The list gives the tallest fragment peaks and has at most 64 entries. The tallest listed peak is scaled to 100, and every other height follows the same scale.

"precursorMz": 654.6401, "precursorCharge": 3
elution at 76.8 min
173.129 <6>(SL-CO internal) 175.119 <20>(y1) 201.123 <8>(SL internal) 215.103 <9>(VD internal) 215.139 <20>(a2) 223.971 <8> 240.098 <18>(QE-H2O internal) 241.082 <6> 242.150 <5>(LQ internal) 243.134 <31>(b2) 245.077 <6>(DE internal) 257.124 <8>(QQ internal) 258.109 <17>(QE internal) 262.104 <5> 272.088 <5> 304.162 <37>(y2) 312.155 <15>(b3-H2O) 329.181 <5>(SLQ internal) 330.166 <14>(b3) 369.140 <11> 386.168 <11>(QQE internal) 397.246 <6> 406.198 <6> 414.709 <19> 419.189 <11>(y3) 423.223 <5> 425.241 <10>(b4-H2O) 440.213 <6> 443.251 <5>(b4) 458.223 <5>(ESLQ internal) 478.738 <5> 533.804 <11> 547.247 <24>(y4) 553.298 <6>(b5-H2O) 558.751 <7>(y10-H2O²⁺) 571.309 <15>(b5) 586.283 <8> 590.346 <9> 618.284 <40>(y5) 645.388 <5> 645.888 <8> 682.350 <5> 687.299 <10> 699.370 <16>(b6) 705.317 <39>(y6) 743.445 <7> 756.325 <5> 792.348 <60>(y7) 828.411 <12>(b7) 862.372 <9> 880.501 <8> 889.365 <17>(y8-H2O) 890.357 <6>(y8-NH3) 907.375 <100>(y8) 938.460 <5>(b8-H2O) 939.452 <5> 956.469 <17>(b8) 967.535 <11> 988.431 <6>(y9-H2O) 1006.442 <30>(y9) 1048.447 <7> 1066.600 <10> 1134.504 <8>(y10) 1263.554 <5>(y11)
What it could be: {"IESLQQEQVDSSAQDER": 0.99}
Elemental formula: C78H128N24O35
Monoisotopic mass: 1960.8974 Da
Mass error: +0.5 ppm
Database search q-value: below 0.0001
Observed mass: 1960.898 Da

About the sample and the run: The sample was sourced from Drosophila melanogaster. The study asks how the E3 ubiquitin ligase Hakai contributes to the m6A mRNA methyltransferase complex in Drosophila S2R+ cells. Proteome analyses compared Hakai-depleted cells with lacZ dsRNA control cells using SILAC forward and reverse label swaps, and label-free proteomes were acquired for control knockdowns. Sample conditions: strain: S2R+; material: cells; genotype: control knockdown (lacZ dsRNA). Protease: trypsin. Data were collected with HCD fragmentation on Q Exactive Plus.